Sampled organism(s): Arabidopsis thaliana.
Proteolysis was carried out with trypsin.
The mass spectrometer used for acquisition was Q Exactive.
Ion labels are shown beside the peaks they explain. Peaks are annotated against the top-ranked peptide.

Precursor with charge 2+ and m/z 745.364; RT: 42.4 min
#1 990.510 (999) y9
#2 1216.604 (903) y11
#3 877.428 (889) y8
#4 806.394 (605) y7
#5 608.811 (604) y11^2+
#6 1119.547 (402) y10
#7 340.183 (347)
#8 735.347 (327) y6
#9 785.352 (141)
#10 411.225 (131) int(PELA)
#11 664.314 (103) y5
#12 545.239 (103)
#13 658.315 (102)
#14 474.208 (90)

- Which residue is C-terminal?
  Lysine, i.e. K.

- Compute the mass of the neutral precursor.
  Mass (neutral) 1488.713 Da, computed as (m/z − 1.00728) × 2.

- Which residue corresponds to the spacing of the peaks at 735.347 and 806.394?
  Measured gap 71.047 versus residue mass 71.037: a match to alanine (A).

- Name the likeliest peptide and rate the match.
  WSPELAAACEVWK (99%)

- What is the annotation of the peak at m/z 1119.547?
  m/z 1119.547 corresponds to y10, i.e. the last 10 residues (ELAAACEVWK), charge 1+.

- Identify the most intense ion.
  That peak, m/z 990.510, is y9: the last 9 residues (LAAACEVWK), charge 1+.

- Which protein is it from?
  Ribulose bisphosphate carboxylase large chain (rbcL, O03042), residues 451 to 463.